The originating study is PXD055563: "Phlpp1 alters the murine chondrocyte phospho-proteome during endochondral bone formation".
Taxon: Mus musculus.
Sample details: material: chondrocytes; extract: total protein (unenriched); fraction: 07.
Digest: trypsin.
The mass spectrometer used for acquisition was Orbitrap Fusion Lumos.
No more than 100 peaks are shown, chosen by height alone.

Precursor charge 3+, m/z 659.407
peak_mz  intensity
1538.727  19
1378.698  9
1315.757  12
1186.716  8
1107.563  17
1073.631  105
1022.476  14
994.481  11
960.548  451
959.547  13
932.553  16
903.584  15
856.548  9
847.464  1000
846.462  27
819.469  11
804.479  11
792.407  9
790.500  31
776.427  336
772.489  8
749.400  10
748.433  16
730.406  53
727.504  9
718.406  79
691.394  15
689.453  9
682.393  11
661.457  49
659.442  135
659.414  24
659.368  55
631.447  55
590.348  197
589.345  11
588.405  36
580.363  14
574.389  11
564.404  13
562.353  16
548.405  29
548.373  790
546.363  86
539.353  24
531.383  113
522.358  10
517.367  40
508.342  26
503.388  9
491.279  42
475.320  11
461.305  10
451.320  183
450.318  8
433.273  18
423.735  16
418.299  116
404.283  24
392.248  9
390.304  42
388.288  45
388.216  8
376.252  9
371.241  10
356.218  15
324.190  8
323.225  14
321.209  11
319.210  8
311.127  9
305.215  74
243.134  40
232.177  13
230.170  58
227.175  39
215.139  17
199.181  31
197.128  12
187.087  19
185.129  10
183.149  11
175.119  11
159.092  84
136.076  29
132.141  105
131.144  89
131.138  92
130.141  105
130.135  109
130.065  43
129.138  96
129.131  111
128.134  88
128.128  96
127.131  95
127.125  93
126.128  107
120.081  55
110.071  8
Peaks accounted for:
126.128  tag reporter
127.125  tag reporter
127.131  tag reporter
128.128  tag reporter
128.134  tag reporter
129.131  tag reporter
129.138  tag reporter
130.135  tag reporter
130.141  tag reporter
131.138  tag reporter
131.144  tag reporter
132.141  tag reporter
159.092  imm(W)
185.129  int(AL)
199.181  int(LL-CO)
215.139  int(LE-CO)
227.175  int(LL)
243.134  int(LE)
305.215  whole tag
356.218  int(LLE)
451.320  y1
491.279  b2
548.373  y2
562.353  a3
590.348  b3
661.457  y3
748.433  a4
772.489  y4-H2O
776.427  b4
790.500  y4
819.469  a5
847.464  b5
903.584  y5
932.553  a6
960.548  b6
1073.631  b7
1186.716  b8
1315.757  b9
Proposed peptide: [TMTpro]-GEVWALLLEIPK[TMTpro] (confidence 99%)
Modifications: a TMTpro tag on the N-terminus and a TMTpro tag on K12
Elemental formula: C82[13C]14H156N16[15N]4O23
Intensity explained: 74%
Cleavages seen: 10 of 11
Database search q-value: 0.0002
Protein: USP6 N-terminal-like protein (Usp6nl, Q80XC3)
Protein's organism: Mus musculus